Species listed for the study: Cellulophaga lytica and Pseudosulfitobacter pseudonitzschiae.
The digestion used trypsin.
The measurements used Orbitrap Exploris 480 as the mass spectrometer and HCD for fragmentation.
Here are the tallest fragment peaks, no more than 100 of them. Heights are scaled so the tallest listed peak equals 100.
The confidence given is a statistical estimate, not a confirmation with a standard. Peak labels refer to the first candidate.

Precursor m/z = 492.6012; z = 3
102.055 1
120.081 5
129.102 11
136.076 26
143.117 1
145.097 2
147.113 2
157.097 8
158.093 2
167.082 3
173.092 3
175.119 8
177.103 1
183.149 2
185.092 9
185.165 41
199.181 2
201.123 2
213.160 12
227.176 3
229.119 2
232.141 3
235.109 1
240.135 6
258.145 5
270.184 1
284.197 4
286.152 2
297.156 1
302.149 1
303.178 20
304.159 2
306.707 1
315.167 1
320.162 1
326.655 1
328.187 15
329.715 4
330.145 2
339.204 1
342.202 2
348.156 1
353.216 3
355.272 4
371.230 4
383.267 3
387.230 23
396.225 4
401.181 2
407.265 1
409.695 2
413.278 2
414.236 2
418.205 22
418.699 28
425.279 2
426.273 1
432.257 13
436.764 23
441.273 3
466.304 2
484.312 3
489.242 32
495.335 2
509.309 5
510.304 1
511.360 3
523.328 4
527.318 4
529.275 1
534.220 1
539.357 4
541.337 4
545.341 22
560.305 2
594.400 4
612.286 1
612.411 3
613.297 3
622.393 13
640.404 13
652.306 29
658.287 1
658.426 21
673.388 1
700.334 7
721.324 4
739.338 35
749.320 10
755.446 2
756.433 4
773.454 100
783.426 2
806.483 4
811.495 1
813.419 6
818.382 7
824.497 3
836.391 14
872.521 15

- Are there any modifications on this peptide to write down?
  The answer is no.

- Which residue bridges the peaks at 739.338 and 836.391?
  The distance between the peaks is 97.053, which fits the residue mass of proline (P), 97.053.

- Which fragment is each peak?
  175.119 (y1), 232.141 (y2), 303.178 (y3), 418.205 (y4), 489.242 (y5), 652.306 (y6), 326.655 (y6 2+), 739.338 (y7), 836.391 (y8), 418.699 (y8 2+), 258.145 (b2), 371.230 (b3), 484.312 (b4), 541.337 (b5), 640.404 (b6), 158.093 (y1-NH3), 286.152 (y3-NH3), 401.181 (y4-NH3), 721.324 (y7-H2O), 818.382 (y8-H2O), 409.695 (y8-H2O 2+), 240.135 (b2-H2O), 353.216 (b3-H2O), 466.304 (b4-H2O), 523.328 (b5-H2O), 622.393 (b6-H2O), 806.483 (b8-H2O), 102.055 (a1), 612.411 (a6), 270.184 (internal-LGV), 284.197 (internal-ILG), 330.145 (internal-PSY-H2O), 348.156 (internal-PSY), 355.272 (internal-KIL), 383.267 (internal-ILGV), 534.220 (internal-PSYAD), 136.076 (imm Y)

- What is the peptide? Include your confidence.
  1. EKILGVPSYADAGR | near certain
Probably mixed in: LVDLLKER, 2+, precursor 493.31. Ions: 213.160 (b2), 328.187 (b3), 432.257 (y3), 441.273 (b4), 545.341 (y4), 658.426 (y5), 773.454 (y6), 811.495 (b7), 872.521 (y7)